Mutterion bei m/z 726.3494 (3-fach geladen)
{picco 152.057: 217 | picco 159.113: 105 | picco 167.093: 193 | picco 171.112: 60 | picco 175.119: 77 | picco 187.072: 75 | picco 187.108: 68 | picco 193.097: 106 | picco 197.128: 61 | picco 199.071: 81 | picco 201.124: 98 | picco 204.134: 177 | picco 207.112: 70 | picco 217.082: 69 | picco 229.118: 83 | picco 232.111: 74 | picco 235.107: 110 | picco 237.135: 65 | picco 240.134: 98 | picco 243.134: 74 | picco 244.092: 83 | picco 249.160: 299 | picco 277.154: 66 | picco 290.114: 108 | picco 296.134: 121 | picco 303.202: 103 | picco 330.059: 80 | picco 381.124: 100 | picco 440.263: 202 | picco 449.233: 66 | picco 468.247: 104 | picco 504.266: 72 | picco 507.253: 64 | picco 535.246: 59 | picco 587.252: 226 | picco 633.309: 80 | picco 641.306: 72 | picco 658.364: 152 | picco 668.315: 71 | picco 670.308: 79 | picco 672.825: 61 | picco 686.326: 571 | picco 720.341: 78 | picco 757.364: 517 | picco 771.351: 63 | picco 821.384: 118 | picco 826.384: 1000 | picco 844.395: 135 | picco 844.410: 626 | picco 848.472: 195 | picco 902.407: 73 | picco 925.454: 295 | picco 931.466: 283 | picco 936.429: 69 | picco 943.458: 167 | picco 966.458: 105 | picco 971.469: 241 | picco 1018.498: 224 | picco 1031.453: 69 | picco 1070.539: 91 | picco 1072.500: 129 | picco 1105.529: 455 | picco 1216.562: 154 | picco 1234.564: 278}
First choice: H(cam)TFSGVASVESSSGEAFHVGK
Match probability: 40%
Alternatives: (cam)-HTFSGVASVESSSGEAFHVGK [30%]; anything else [30%]
Precursor neutral mass: 2176.026 Da
Fragment assignments (top candidate):
{picco 152.057: 217 ? | picco 159.113: 105 ? | picco 167.093: 193 a(1) | picco 171.112: 60 VA internal | picco 175.119: 77 ? | picco 187.072: 75 GE internal | picco 187.108: 68 y(2)-NH3 | picco 193.097: 106 ? | picco 197.128: 61 ? | picco 199.071: 81 ES-H2O internal | picco 201.124: 98 VE-CO internal | picco 204.134: 177 y(2) | picco 207.112: 70 FS-CO internal | picco 217.082: 69 ES internal | picco 229.118: 83 VE internal | picco 232.111: 74 ? | picco 235.107: 110 FS internal | picco 237.135: 65 HV internal | picco 240.134: 98 ? | picco 243.134: 74 ? | picco 244.092: 83 ? | picco 249.160: 299 ? | picco 277.154: 66 ? | picco 290.114: 108 ? | picco 296.134: 121 b(2) | picco 303.202: 103 y(3) | picco 330.059: 80 ? | picco 381.124: 100 ? | picco 440.263: 202 y(4) | picco 449.233: 66 ? | picco 468.247: 104 ? | picco 504.266: 72 ? | picco 507.253: 64 ? | picco 535.246: 59 ? | picco 587.252: 226 b(5) | picco 633.309: 80 ? | picco 641.306: 72 ? | picco 658.364: 152 y(6) | picco 668.315: 71 b(6)-H2O | picco 670.308: 79 ? | picco 672.825: 61 ? | picco 686.326: 571 b(6) | picco 720.341: 78 prec-H2O^3+ | picco 757.364: 517 b(7) | picco 771.351: 63 ? | picco 821.384: 118 ? | picco 826.384: 1000 b(8)-H2O | picco 844.395: 135 b(8) | picco 844.410: 626 ? | picco 848.472: 195 ? | picco 902.407: 73 ? | picco 925.454: 295 b(9)-H2O | picco 931.466: 283 y(9) | picco 936.429: 69 ? | picco 943.458: 167 b(9) | picco 966.458: 105 ? | picco 971.469: 241 ? | picco 1018.498: 224 y(10) | picco 1031.453: 69 ? | picco 1070.539: 91 ? | picco 1072.500: 129 b(10) | picco 1105.529: 455 y(11) | picco 1216.562: 154 y(12)-H2O | picco 1234.564: 278 y(12)}

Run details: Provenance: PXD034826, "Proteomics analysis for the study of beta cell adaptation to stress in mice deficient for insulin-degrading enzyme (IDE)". Organism of origin: Mus musculus. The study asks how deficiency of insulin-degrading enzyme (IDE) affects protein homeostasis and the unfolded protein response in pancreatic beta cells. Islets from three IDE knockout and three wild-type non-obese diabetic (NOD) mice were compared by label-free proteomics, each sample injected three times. Recorded for this sample: strain: NOD; material: pancreatic islets. Proteins were cut into peptides with trypsin. The measurements were made on timsTOF. Fragments with a clear isotope pattern were recalculated as singly charged ions.